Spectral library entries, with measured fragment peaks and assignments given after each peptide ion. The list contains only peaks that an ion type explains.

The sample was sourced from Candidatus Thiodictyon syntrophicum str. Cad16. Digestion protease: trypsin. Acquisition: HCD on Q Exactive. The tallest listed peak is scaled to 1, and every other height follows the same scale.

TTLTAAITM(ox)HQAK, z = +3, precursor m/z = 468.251
129.103	0.08 (y1-H2O+)
130.086	1.00 (y1-NH3+)
145.097	0.23 (int TA-CO)
147.113	0.09 (y1+)
155.082	0.05 (int TA-H2O)
173.092	0.35 (int TA)
175.108	0.65 (a2+)
185.092	0.24 (b2-H2O+)
187.144	0.59 (int TL-CO)
197.128	0.39 (int TL-H2O)
203.103	0.33 (b2+)
215.139	0.37 (int TL)
218.150	0.10 (y2+)
226.119	0.05 (int TAA-H2O)
244.129	0.31 (int TAA)
266.125	0.10 (int HQ)
268.166	0.12 (int LTA-H2O)
286.176	0.07 (int LTA)
329.182	0.08 (y3-NH3+)
346.208	0.09 (y3+)
357.213	0.22 (int LTAA)
366.179	0.05 (y6++)
386.149	0.05 (int TM(ox)H)
426.239	0.08 (y8-CH4SO++)
458.240	0.20 (y8++)
483.268	0.34 (y4+)
493.758	0.12 (y9++)
512.283	0.08 (y10-CH4SO++)
514.209	0.09 (int TM(ox)HQ)
535.275	0.07 (y10-H2O++)
544.281	0.23 (y10++)
566.305	0.11 (y5-CH4SO+)
600.820	0.07 (y11++)
630.302	0.10 (y5+)
667.351	0.42 (y6-CH4SO+)
731.353	0.53 (y6+)
780.437	0.08 (y7-CH4SO+)
844.436	0.26 (y7+)
851.476	0.10 (y8-CH4SO+)
915.473	0.24 (y8+)
922.507	0.11 (y9-CH4SO+)
986.509	0.23 (y9+)
1087.565	0.08 (y10+)
Estimated probability: 99%

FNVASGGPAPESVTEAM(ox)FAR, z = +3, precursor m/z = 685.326
120.081	0.71 (F immonium)
175.119	0.21 (y1+)
212.102	0.11 (int GGP)
234.123	0.11 (a2+)
245.092	0.11 (b2-NH3+)
246.155	0.10 (y2+)
262.118	0.97 (b2+)
296.123	0.45 (int PES-H2O)
314.134	0.20 (int PES)
361.187	0.40 (b3+)
547.297	0.51 (y5-CH4SO+)
611.297	0.40 (y5+)
627.294	0.40 (y11++)
633.296	0.14 (b7+)
676.342	0.36 (y6-CH4SO+)
740.342	0.16 (y6+)
777.388	0.88 (y7-CH4SO+)
801.387	0.38 (b9+)
841.386	1.00 (y7+)
963.492	0.16 (y9-CH4SO+)
1027.487	0.16 (b11+)
1253.586	0.48 (y11+)
Estimated probability: 99%

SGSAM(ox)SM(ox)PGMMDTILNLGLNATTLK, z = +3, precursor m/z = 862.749
147.112	0.08 (y1+)
155.081	0.03 (int PG)
186.087	0.02 (int NA)
200.139	0.08 (int LN-CO)
217.081	0.06 (int DT)
228.134	0.17 (int LN)
232.092	0.03 (b3+)
247.074	0.03 (int MD)
260.196	0.06 (y2+)
285.118	0.07 (b4-H2O+)
285.155	0.03 (int NLG)
330.111	0.08 (int MDT-H2O)
341.217	0.03 (int ILN)
348.120	0.05 (int MDT)
361.243	0.14 (y3+)
432.154	0.08 (b5-H2O+)
450.164	0.08 (b5+)
462.291	0.21 (y4+)
519.187	0.06 (b6-H2O+)
532.188	0.18 (int PGMMD)
533.328	0.14 (y5+)
620.234	0.07 (b7-CH4SO+)
633.235	0.12 (int PGMMDT)
647.371	0.23 (y6+)
666.220	0.31 (b7-H2O+)
684.231	0.26 (b7+)
760.453	0.15 (y7+)
817.476	1.00 (y8+)
838.310	0.06 (b9+)
930.563	0.32 (y9+)
943.495	0.03 (y18-NH3++)
951.336	0.04 (b10-H2O+)
969.347	0.19 (b10+)
1027.576	0.12 (y10-NH3+)
1044.603	0.45 (y10+)
1100.387	0.06 (b11+)
1140.665	0.11 (y11-NH3+)
1157.689	0.37 (y11+)
1215.406	0.03 (b12+)
1270.774	0.03 (y12+)
1298.452	0.21 (b13-H2O+)
1316.459	0.18 (b13+)
1371.812	0.03 (y13+)
1411.536	0.03 (b14-H2O+)
1429.537	0.03 (b14+)
Estimated probability: 99%